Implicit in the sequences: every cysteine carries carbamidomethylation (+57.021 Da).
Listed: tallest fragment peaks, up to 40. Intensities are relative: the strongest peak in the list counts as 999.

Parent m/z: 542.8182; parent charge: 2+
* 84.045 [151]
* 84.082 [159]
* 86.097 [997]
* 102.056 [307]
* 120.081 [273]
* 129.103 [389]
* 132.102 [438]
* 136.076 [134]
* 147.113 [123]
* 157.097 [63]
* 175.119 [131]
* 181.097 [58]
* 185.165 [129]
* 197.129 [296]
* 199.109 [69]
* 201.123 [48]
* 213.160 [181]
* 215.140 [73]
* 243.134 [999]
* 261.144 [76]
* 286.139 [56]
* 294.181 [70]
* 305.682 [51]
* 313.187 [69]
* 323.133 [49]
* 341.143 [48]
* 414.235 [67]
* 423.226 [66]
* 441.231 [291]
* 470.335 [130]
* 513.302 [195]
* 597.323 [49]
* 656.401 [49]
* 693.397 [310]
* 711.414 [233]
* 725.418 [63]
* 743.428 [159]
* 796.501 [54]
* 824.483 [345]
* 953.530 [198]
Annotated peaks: 132.102 [y1 +L], 261.144 [y2 +E], 513.302 [b5], 305.682 [b6(2+) +P], 711.414 [b7 +T], 824.483 [b8 +L], 953.530 [b9 +E], 243.134 [y2-H2O], 693.397 [b7-H2O], 129.103 [int GV-CO], 157.097 [int GV], 181.097 [int PT-H2O], 197.129 [int TL-H2O], 199.109 [int PT], 215.140 [int TL], 286.139 [int GVE], 414.235 [int KGVE], 441.231 [int EPTL], 84.045 [imm. E-H2O], 84.082 [imm. K-NH3], 86.097 [imm. L/I], 102.056 [imm. E]
Possible peptides: {"VKGVEPTLEL": "almost certain"}
Elemental formula: C49H85N11O16
Matched intensity: 76%
Cleavages seen: 5 of 9
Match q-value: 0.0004
Stretches of unproven order: V1-E5

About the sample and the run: In terms of species, the sample is from Verticillium dahliae JR2. Recorded for this sample: strain: JR2; material: mycelium; medium: potato dextrose medium; time: 72 h growth; extract: GFP-Trap affinity pull-down. Protease used: trypsin. Instrument | Q Exactive HF. Peaks come from MaxQuant's processed lists, in which most multiply charged fragments are given as 1+.